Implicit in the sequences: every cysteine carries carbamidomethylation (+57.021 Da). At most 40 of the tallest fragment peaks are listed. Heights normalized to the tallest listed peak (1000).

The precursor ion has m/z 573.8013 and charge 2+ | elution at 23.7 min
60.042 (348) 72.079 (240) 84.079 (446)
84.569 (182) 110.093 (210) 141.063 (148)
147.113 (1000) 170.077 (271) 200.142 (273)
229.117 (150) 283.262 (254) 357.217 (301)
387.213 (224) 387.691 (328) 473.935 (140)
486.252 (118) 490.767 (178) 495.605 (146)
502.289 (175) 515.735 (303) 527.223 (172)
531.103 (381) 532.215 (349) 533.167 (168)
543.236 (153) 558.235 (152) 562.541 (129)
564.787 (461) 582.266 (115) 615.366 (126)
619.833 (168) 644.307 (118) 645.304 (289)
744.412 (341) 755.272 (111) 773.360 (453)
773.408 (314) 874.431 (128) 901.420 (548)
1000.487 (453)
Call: MRDELQQVK (prob. 99%)
Modifications: none; Formula: C47H83N15O16S; Monoisotopic mass: 1145.5863 Da; Precursor error: +1.5 ppm; Matched intensity: 48%; Source protein: Phage-shock protein (pspA, I3R7X6); Order not fixed by the main ion series: M1-D3
Interpreted peaks:
60.042 (348) [unknown] 72.079 (240) [immonium V] 84.079 (446) [immonium K-NH3]
84.569 (182) [unknown] 110.093 (210) [unknown] 141.063 (148) [unknown]
147.113 (1000) [y1] 170.077 (271) [unknown] 200.142 (273) [unknown]
229.117 (150) [unknown] 283.262 (254) [unknown] 357.217 (301) [y3-NH3]
387.213 (224) [unknown] 387.691 (328) [unknown] 473.935 (140) [unknown]
486.252 (118) [unknown] 490.767 (178) [unknown] 495.605 (146) [unknown]
502.289 (175) [y4] 515.735 (303) [unknown] 527.223 (172) [unknown]
531.103 (381) [unknown] 532.215 (349) [b4] 533.167 (168) [unknown]
543.236 (153) [unknown] 558.235 (152) [unknown] 562.541 (129) [unknown]
564.787 (461) [parent-H2O²⁺] 582.266 (115) [unknown] 615.366 (126) [unknown]
619.833 (168) [unknown] 644.307 (118) [unknown] 645.304 (289) [b5]
744.412 (341) [y6] 755.272 (111) [unknown] 773.360 (453) [b6]
773.408 (314) [unknown] 874.431 (128) [unknown] 901.420 (548) [b7]
1000.487 (453) [b8]

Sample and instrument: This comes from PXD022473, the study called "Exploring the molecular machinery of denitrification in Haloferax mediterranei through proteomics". Taxon: Haloferax mediterranei ATCC 33500. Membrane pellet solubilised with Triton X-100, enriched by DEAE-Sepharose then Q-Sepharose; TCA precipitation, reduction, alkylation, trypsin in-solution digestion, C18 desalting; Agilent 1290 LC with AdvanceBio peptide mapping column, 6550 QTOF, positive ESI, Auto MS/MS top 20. Recorded for this sample: strain: R-4 (ATCC 33500); material: membrane fraction (detergent micelles); genotype: wild type; treatment: anaerobic with 50 mM nitrate (denitrifying); time: 6 days anaerobic incubation; medium: 20% salt water with 0.5% yeast extract; extract: Triton X-100 solubilised membrane proteins; method: reversed-phase peptide LC, positive ESI QTOF, Auto MS/MS. Peptides were produced with trypsin as the protease. The method of fragmentation was CID.